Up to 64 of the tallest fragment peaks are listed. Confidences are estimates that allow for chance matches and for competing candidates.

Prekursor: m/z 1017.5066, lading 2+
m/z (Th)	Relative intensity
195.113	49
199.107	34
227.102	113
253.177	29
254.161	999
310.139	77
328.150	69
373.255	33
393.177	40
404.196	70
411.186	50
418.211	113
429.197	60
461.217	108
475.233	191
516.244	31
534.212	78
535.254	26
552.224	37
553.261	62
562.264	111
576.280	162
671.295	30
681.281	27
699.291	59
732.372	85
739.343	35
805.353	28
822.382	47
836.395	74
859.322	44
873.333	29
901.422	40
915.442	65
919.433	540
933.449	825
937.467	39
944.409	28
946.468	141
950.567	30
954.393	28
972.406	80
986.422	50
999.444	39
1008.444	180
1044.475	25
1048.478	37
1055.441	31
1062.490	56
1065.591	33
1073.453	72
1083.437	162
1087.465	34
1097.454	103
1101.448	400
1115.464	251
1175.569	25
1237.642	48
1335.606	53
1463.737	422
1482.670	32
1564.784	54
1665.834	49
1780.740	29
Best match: AAPETTPEGDDTYTLVVVR
Confidence in the match: probable
Modifications: none | Calculated mass: 2032.9953 Da | Precursor error: +1.6 ppm | Bonds covered: 8 of 18 | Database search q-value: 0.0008 | From protein: Phosphoglycerate mutase (Esi_0006_0075, D8LQF3) | Residues: 62-80 | Termini: one end was not made by the enzyme
Peak identities: 373.255 [y3]; 553.261 [b6-H2O]; 732.372 [y13^2]; 937.467 [y17-H2O^2]; 946.468 [y17^2]; 950.567 [y8]; 1065.591 [y9]; 1237.642 [y11]; 1463.737 [y13]; 1564.784 [y14]; 1665.834 [y15]

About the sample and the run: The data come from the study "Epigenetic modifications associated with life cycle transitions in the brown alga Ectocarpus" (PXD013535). Derived from Ectocarpus siliculosus. Conditions of this sample: strain: Ec32; material: histones from isolated nuclei; extract: acid-extracted histones, SDS-PAGE gel band, protease digest. Protease for the digest: trypsin. These are HCD spectra acquired on Q Exactive HF-X.